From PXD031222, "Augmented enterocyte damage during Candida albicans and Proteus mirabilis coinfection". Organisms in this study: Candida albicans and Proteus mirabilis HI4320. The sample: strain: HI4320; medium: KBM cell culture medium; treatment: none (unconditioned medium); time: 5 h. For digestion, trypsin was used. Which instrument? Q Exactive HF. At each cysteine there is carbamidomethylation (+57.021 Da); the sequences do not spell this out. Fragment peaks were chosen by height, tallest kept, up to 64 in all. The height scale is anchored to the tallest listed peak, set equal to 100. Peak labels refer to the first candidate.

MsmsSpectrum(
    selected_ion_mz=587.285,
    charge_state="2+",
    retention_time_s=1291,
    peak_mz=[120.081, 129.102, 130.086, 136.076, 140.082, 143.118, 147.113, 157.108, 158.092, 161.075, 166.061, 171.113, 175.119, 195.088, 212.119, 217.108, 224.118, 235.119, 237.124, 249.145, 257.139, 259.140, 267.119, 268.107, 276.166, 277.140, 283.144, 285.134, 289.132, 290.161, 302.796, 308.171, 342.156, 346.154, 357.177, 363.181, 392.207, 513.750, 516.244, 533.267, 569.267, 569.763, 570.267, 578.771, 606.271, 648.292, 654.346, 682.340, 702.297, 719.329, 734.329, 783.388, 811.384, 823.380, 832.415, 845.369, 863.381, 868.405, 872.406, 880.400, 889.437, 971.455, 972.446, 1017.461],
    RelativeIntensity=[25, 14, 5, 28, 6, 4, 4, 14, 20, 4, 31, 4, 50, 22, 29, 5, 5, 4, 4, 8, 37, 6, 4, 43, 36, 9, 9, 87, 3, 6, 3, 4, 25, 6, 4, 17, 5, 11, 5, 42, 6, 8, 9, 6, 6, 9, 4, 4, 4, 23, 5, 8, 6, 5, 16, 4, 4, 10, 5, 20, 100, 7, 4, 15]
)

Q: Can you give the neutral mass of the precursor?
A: Taking the proton mass 1.00728 off the m/z and then multiplying by 2 gives 1172.555 Da.

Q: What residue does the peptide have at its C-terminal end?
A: The residue is arginine (R).

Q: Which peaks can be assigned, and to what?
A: 157.108 -> y1-H2O; 158.092 -> y1-NH3; 175.119 -> y1; 277.140 -> b2-NH3; 285.134 -> b5++; 289.132 -> y2-NH3; 346.154 -> y3-NH3; 363.181 -> y3; 569.267 -> b5; 578.771 -> prec-NH3++; 654.346 -> a6; 682.340 -> b6; 783.388 -> a7; 811.384 -> b7; 823.380 -> y7; 863.381 -> y8-NH3; 868.405 -> b8; 880.400 -> y8; 1017.461 -> y9

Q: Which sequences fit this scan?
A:
  RHGMSLEGMR, confident
Probably mixed in: FHGLADQETR (2+, m/z 587.29): 276.166 -> y2; 342.156 -> b3; 533.267 -> y4; 648.292 -> y5; 719.329 -> y6; 832.415 -> y7; 889.437 -> y8